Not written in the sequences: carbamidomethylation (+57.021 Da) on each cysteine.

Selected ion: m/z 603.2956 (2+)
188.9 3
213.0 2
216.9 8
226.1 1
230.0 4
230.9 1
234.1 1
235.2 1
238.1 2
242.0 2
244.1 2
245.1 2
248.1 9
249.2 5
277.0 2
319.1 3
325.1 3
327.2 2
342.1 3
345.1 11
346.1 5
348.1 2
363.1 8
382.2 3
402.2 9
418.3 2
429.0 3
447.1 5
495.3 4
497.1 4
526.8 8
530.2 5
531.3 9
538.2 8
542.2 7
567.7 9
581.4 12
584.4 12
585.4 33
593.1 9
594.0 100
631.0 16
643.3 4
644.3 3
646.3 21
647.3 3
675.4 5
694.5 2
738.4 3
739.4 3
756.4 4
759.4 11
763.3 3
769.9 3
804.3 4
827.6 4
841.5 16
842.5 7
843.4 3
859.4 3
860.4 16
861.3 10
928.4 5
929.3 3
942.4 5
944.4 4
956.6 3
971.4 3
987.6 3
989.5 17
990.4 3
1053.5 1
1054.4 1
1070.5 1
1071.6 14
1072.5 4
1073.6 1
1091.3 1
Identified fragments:
  248.1 y2 +PK(+4)
  345.1 y3 +P
  402.2 y4 +G
  531.3 y5 +E
  646.3 y6 +D
  759.4 y7 +L
  860.4 y8 +T
  989.5 y9 +E
  495.3 y9++
  216.9 b2 +SE
  346.1 b3 +E
  447.1 b4 +T
  675.4 b6 +LD
  804.3 b7 +E
  861.3 b8 +G
  327.2 y3-H2O
  971.4 y9-H2O
  429.0 b4-H2O
  542.2 b5-H2O
  594.0 precursor-H2O++
  990.4 y9 isotope
Top candidate: SEETLDEGPPK(+4)
Estimated confidence: 0.99
PTMs: a SILAC label on K11 | Elemental formula: C50H76[2H]4N12O22 | Error: +0.4 ppm | Intensity explained: 49% | Backbone bonds with an ion: 8 of 10 | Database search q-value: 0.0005 | Protein match: Peptidyl-prolyl cis-trans isomerase FKBP3 (FKBP3, Q00688) | Residues: 100-110 | Order not fixed by the main ion series: S1-E2, P10-K11

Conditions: The sample material stems from Homo sapiens. Sample conditions: strain: Flp-In T-REx 293; material: cells; time: 3 h induction. Cleavage enzyme: trypsin. The peptides were measured on LTQ Orbitrap Elite. Expect fragment mass errors of up to 0.5 m/z.